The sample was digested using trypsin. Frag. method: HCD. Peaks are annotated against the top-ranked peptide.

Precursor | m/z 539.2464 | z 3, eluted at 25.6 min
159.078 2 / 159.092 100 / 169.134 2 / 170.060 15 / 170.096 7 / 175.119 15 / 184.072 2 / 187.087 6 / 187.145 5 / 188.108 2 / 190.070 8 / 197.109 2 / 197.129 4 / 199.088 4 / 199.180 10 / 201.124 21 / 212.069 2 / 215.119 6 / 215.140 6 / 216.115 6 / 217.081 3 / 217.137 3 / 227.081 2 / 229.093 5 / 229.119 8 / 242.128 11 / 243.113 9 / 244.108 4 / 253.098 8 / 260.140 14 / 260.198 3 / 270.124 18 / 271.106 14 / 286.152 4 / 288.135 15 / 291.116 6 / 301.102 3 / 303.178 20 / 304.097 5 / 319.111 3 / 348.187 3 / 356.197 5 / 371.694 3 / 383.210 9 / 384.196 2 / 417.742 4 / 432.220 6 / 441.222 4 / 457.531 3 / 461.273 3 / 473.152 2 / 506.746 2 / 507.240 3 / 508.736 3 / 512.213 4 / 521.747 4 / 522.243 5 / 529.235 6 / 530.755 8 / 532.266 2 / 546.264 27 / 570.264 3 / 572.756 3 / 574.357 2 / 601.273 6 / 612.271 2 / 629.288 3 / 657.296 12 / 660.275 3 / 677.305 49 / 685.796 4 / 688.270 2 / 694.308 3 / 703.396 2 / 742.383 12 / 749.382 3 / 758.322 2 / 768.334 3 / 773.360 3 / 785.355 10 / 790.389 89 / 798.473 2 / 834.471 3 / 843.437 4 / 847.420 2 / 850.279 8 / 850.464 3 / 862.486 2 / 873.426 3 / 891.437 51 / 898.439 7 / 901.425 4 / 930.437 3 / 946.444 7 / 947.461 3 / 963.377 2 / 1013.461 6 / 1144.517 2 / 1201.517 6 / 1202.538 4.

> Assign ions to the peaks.
175.119  y1
441.222  y3
570.264  y4
657.296  y5
785.355  y6
898.439  y7
1013.461  y8
507.240  y8^2
1144.517  y9
572.756  y9^2
601.273  y10^2
694.308  y11^2
229.119  b2
286.152  y2-H2O
768.334  y6-NH3
685.796  y11-NH3^2
201.124  a2
304.097  GMD internal
159.092  imm(W)

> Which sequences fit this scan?
VEWGMDLQSEHER
P(correct): 0.99
Could also be: none close

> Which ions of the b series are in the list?
b2.